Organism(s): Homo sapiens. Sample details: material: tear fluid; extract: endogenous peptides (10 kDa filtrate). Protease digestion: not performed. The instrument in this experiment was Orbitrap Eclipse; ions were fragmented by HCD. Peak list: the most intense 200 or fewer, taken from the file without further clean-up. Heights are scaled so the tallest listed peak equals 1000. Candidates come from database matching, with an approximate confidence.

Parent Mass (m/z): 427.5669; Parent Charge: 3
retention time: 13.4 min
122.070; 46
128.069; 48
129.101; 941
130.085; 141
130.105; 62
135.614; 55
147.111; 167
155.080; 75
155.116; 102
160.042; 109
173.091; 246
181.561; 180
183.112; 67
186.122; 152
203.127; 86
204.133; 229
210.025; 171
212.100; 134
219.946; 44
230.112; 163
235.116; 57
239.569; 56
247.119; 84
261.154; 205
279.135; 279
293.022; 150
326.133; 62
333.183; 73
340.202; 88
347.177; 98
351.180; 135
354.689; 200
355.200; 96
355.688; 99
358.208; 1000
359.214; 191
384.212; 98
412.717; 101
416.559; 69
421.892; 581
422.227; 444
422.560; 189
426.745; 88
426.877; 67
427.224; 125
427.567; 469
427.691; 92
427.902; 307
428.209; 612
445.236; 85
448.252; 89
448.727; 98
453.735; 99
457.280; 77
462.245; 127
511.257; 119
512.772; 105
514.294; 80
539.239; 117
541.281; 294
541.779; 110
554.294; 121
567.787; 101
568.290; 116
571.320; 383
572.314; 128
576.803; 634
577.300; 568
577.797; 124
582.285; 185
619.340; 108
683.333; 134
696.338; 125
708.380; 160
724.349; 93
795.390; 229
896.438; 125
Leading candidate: KAGKGMHGGVPGGK
Confidence: almost certain
Other possibilities: nothing close
Mods: none; Theoretical neutral mass: 1279.6819 Da; Intensity explained: 65%; Cleavages seen: 12 of 13; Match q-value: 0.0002; Protein's organism: Homo sapiens; Observed mass: 1279.679 Da; Residues the ladder does not order: G5-M6
Identified fragments: y1 = 147.111 | y2 = 204.133 | y3 = 261.154 | y4 = 358.208 | y5 = 457.280 | y6 = 514.294 | y7 = 571.320 | y8 = 708.380 | y8^2+ = 354.689 | y10 = 896.438 | y10^2+ = 448.727 | y11^2+ = 512.772 | y12^2+ = 541.281 | y13^2+ = 576.803 | b9^2+ = 412.717 | b10^2+ = 462.245 | b13^2+ = 567.787 | y1-H2O = 129.101 | y1-NH3 = 130.085 | y2-H2O = 186.122 | y7-NH3 = 554.294 | y13-NH3^2+ = 568.290 | b2-NH3 = 183.112 | b7-NH3^2+ = 347.177 | b10-NH3^2+ = 453.735 | parent-NH3^3+ = 421.892 | parent^3+ = 427.567 | int. PG = 155.080 | int. HGGV = 351.180 | y1-H2O 13C = 130.105 | y4 13C = 359.214 | parent-NH3^3+ 13C = 422.227 | parent-NH3^3+ 13C2 = 422.560 | parent^3+ 13C = 427.902 | y12^2+ 13C = 541.779 | y13^2+ 13C = 577.300 | y13^2+ 13C2 = 577.797